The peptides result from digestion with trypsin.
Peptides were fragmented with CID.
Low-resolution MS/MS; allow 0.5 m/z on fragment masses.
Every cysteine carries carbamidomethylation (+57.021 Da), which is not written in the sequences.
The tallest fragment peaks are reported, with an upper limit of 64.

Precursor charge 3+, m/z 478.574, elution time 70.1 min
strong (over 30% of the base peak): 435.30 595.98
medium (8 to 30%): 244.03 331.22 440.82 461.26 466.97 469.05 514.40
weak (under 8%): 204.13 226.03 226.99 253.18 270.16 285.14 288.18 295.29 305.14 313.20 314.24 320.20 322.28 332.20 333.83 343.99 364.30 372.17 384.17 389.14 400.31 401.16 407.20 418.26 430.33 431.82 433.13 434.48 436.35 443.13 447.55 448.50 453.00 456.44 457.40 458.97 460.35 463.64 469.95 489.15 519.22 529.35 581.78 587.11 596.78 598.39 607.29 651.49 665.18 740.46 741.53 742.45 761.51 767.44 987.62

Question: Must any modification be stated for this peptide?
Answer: Nope.

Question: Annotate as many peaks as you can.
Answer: 204.13 y2, 226.03 b2-H2O, 226.99 b2-NH3, 244.03 b2, 384.17 y7 2+, 407.20 b3, 430.33 y4, 440.82 y8 2+, 514.40 y9 2+, 595.98 y10 2+

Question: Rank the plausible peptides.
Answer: DQYFLTHVPEGK (confidence 0.99)

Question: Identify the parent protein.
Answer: ATP-dependent zinc metalloprotease FtsH (ftsH, P37476), residues 73 to 84.

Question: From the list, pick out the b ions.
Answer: b2 and b3.

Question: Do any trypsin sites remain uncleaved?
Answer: Zero missed sites.

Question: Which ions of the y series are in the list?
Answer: y2, y4, y7, y8, y9 and y10.